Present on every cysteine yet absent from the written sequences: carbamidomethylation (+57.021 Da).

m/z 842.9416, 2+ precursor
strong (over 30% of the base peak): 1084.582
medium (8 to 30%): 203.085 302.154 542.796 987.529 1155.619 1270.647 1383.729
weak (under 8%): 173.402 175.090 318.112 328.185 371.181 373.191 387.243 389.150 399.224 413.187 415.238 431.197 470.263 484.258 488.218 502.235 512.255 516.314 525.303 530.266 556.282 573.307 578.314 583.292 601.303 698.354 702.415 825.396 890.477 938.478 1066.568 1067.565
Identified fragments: y4 = 516.31 | y6 +SV = 702.42 | y8 +GM = 890.48 | y9 +P = 987.53 | y10 +P = 1084.58 | y10^2 = 542.80 | y11 +A = 1155.62 | y11^2 = 578.31 | y12 +D = 1270.65 | y13 +L = 1383.73 | b2 +MA = 203.09 | b3 +V = 302.15 | b4 +L = 415.24 | b5 +D = 530.27 | b6 +A = 601.30 | b7 +P = 698.35 | y10-H2O = 1066.57 | y10-NH3 = 1067.57 | b5-H2O = 512.26 | b6-H2O = 583.29 | a2 = 175.09 | a4 = 387.24 | a6 = 573.31 | internal VLD = 328.19 | internal AVLD = 399.22
Potential peptides: {"MAVLDAPPGMSVQQIK": "99%"}
Modified residues: none
Elemental formula: C73H125N19O22S2
Explained intensity: 87%
Bonds covered: 9 of 15
Source protein: Phage tail sheath protein (FEAC_28460, A0A0D8FR14)
Species: Ferrimicrobium acidiphilum
Order taken from the database: M1-A2, G9-M10, S11-V12, Q13-K16

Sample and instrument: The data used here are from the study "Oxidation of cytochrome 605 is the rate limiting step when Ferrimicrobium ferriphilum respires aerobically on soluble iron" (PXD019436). Sample species: Ferrimicrobium acidiphilum DSM 19497. For digestion, trypsin was used. Measured on Orbitrap Fusion (HCD).